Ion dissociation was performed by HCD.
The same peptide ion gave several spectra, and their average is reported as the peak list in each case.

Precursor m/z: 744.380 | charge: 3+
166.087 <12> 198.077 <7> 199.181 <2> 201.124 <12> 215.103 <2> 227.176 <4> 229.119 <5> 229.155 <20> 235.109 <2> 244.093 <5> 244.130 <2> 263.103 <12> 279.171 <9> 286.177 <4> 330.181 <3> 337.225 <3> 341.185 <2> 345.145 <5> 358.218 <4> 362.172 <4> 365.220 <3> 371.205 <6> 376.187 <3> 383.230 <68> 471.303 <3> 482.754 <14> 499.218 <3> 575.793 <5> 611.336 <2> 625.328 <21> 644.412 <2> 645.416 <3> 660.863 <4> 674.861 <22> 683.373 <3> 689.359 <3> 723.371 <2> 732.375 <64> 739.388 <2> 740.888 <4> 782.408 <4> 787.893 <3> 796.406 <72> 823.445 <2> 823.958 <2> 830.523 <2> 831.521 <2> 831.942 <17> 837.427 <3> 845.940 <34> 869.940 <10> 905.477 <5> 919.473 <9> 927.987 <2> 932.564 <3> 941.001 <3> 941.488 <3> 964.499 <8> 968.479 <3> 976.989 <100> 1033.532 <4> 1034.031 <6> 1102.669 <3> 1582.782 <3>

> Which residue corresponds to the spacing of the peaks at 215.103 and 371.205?
Observed difference: 156.102. Matching residue: arginine (R). Residue mass: 156.101.

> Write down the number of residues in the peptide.
Residues: 19.

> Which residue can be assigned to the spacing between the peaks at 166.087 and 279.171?
The residue matching the gap of 113.084 is leucine or isoleucine (L/I), residue mass 113.084.

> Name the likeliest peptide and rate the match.
VDRPGARPDWVVDQVFDLF
Chance of being right: 0.99
Also possible: none

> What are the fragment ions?
166.09 -> y1 +F; 279.17 -> y2 +L; 215.10 -> b2 +VD; 371.21 -> b3 +R; 964.50 -> b9; 482.75 -> b9(2+); 575.79 -> b10(2+) +W; 625.33 -> b11(2+) +V; 674.86 -> b12(2+) +V; 732.38 -> b13(2+) +D; 796.41 -> b14(2+) +Q; 845.94 -> b15(2+) +V; 919.47 -> b16(2+) +F; 976.99 -> b17(2+) +D; 1033.53 -> b18(2+) +L; 376.19 -> y3-H2O; 723.37 -> b13-H2O(2+); 787.89 -> b14-NH3(2+); 837.43 -> b15-NH3(2+); 968.48 -> b17-NH3(2+); 201.12 -> int(DL-CO); 229.12 -> int(DL); 235.11 -> int(FD-CO); 244.09 -> int(DQ); 263.10 -> int(FD); 362.17 -> int(VFD); 1034.03 -> b18(2+) iso1

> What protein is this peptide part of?
Large ribosomal subunit assembly factor BipA (bipA, P0DTT0), residues 130 to 148.

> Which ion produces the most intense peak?
m/z 976.989 corresponds to b17(2+), i.e. the first 17 residues (VDRPGARPDWVVDQVFD), charge 2+.

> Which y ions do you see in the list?
y1 and y2.

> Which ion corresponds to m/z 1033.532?
m/z 1033.532, ion b18(2+), the first 18 residues (VDRPGARPDWVVDQVFDL), charge 2+.